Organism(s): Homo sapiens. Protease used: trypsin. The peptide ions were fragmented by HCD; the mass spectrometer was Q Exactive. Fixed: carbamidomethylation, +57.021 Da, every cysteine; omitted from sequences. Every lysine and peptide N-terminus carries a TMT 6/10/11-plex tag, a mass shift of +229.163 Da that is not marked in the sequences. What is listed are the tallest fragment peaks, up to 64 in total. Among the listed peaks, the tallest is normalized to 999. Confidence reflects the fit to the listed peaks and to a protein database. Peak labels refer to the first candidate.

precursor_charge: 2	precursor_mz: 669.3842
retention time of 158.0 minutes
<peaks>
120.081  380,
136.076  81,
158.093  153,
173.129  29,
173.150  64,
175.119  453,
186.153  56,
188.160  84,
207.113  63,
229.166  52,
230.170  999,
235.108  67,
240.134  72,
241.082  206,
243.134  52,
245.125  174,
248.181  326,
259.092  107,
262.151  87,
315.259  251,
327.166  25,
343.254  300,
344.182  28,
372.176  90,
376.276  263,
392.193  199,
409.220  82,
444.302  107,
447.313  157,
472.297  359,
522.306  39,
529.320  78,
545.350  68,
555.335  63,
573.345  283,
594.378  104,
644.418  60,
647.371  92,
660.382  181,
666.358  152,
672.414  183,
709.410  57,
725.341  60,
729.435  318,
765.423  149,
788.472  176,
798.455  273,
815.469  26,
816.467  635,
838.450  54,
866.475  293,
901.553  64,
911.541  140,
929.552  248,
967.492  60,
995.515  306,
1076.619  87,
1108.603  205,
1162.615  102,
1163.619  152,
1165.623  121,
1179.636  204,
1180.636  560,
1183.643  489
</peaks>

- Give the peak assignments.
  175.119 → y1
262.151 → y2
409.220 → y3
522.306 → y4
666.358 → y6
765.423 → y7
866.475 → y8
995.515 → y9
343.254 → b1
472.297 → b2
573.345 → b3
672.414 → b4
729.435 → b5
816.467 → b6
929.552 → b7
1076.619 → b8
158.093 → y1-17
245.125 → y2-17
392.193 → y3-17
555.335 → b3-18
798.455 → b6-18
911.541 → b7-18
315.259 → a1
444.302 → a2
545.350 → a3
644.418 → a4
788.472 → a6
901.553 → a7
660.382 → parent-18(2+)
207.113 → int. FS-28
235.108 → int. FS
120.081 → imm F
230.170 → cleaved tag

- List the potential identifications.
  LETVGSIFSR, firm